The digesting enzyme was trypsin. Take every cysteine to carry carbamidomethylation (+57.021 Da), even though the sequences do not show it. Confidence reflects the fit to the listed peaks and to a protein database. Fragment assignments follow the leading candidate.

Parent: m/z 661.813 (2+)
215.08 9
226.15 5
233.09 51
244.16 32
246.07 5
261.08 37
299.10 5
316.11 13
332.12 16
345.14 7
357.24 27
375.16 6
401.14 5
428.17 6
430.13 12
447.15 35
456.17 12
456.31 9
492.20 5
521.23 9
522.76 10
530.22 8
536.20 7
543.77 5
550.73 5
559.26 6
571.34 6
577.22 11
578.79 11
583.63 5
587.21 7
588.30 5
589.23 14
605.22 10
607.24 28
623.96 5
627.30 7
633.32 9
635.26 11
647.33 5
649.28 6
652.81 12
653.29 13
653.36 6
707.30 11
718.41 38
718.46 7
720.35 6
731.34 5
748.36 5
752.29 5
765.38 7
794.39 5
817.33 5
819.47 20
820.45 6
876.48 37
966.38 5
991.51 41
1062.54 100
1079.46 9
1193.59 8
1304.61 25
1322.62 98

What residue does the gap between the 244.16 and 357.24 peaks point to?
The spacing comes out at 113.08. That corresponds to leucine or isoleucine (L/I), residue mass 113.08.

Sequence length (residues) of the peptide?
Peptide length = 12 residues.

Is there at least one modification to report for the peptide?
None.

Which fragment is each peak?
y2 +PK (244.16); y3 +L (357.24); y5 +DV (571.34); y6 +F (718.41); y7 +T (819.47); y8 +G (876.48); y9 +D (991.51); y10 +A (1062.54); b4 (447.15); b6 +GT (605.22); b7 +F (752.29); b9 +DV (966.38); b10 +L (1079.46); y2-H2O (226.15); y10-H2O++ (522.76); b6-H2O (587.21); a6 (577.22); precursor-H2O++ (652.81); precursor-NH3++ (653.29); precursor (1322.62); int(EAD) (316.11); int(ADGT) (345.14)

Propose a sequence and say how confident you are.
- MEADGTFDVLPK [99%]